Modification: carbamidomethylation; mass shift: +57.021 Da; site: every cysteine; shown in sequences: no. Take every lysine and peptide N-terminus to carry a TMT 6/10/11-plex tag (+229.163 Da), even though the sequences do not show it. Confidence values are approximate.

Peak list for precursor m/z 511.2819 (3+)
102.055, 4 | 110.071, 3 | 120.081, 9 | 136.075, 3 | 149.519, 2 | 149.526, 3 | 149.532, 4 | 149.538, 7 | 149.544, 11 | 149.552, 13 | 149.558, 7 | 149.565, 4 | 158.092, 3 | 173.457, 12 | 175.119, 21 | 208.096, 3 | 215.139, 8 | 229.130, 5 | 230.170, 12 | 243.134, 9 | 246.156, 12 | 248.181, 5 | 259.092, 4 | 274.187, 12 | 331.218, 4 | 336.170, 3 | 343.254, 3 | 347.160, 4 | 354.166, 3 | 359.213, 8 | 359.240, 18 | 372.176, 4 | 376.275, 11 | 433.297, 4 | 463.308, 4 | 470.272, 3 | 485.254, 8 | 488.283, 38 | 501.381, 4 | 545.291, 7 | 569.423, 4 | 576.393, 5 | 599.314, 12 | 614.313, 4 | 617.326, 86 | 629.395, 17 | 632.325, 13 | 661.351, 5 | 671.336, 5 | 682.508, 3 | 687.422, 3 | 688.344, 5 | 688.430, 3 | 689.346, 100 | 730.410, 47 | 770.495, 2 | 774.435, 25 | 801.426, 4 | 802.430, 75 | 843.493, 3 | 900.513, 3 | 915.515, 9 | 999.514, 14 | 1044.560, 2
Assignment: EWSGLLEELAR (firm)
Elemental formula: C66[13C]4H111N16[15N]O21 | Theoretical neutral mass: 1530.8245 Da | Bonds covered: 10 of 10 | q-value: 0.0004 | Organism: Homo sapiens | Precursor neutral mass: 1530.824 Da | Residues the ladder does not order: none
Annotated peaks: {"y1": 175.119, "y2": 246.156, "y3": 359.240, "y4": 488.283, "y5": 617.326, "y6": 730.410, "y7": 843.493, "y8": 900.513, "b1": 359.213, "b2": 545.291, "b3": 632.325, "b4": 689.346, "b5": 802.430, "b6": 915.515, "b7": 1044.560, "y1-17": 158.092, "y2-17": 229.130, "y4-18": 470.272, "y5-18": 599.314, "b3-18": 614.313, "b4-18": 671.336, "a1": 331.218, "a4": 661.351, "a5": 774.435, "internal LE-28": 215.139, "internal LE": 243.134, "internal EE": 259.092, "internal LEE-18": 354.166, "internal LEE": 372.176, "imm E": 102.055, "cleaved tag": 230.170}

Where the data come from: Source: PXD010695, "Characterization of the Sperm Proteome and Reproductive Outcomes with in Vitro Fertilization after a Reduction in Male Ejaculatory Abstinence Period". Sample source (organism): Homo sapiens. Sample conditions: material: sperm from semen; clinical group: normal. The digesting enzyme was trypsin. MS2 spectra: HCD, acquired on Orbitrap Fusion.